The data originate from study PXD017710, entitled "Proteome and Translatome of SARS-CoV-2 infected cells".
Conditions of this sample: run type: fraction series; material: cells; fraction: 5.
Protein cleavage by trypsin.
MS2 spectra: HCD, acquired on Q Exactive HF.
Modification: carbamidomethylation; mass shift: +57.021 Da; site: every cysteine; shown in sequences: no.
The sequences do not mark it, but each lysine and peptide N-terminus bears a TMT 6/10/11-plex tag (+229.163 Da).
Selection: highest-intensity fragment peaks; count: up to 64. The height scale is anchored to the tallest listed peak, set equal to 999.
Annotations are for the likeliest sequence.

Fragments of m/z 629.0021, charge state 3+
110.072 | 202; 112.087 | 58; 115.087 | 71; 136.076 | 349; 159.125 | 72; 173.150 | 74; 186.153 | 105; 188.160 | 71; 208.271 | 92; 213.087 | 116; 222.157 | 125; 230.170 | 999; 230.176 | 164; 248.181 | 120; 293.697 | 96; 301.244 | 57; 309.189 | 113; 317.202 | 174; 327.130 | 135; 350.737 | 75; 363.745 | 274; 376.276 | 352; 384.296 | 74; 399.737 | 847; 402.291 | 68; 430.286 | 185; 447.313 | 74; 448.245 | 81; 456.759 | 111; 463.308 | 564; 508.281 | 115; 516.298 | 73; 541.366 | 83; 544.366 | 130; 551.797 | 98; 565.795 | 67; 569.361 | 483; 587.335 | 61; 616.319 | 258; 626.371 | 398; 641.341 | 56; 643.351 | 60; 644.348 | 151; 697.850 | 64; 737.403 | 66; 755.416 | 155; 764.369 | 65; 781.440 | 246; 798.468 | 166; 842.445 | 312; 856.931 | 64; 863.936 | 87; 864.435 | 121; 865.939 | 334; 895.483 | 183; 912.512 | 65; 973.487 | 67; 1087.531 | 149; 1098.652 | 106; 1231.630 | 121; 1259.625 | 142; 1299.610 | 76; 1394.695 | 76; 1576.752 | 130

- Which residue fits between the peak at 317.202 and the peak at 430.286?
  The peaks are 113.084 apart, matching leucine or isoleucine (L/I) with residue mass 113.084.

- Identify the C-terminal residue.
  K, that is, lysine.

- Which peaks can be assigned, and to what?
  * 376.276 = y1
* 463.308 = y2
* 626.371 = y3
* 755.416 = y4
* 842.445 = y5
* 973.487 = y6
* 1087.531 = y7
* 1299.610 = y9
* 317.202 = b1
* 430.286 = b2
* 293.697 = b3^2
* 798.468 = b5
* 399.737 = b5^2
* 912.512 = b6
* 456.759 = b6^2
* 565.795 = b8^2
* 1259.625 = b9
* 737.403 = y4-H2O
* 569.361 = b3-NH3
* 781.440 = b5-NH3
* 895.483 = b6-NH3
* 448.245 = b6-NH3^2
* 402.291 = a2
* 1231.630 = a9
* 213.087 = int PD
* 327.130 = int PDN
* 112.087 = Imm-R-NH3
* 136.076 = Imm-Y
* 230.170 = tag ion

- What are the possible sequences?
  SIRPDNMSEYSK 99%

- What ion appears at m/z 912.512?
  The identity of the m/z 912.512 peak is b6: the first 6 residues (SIRPDN), charge 1+.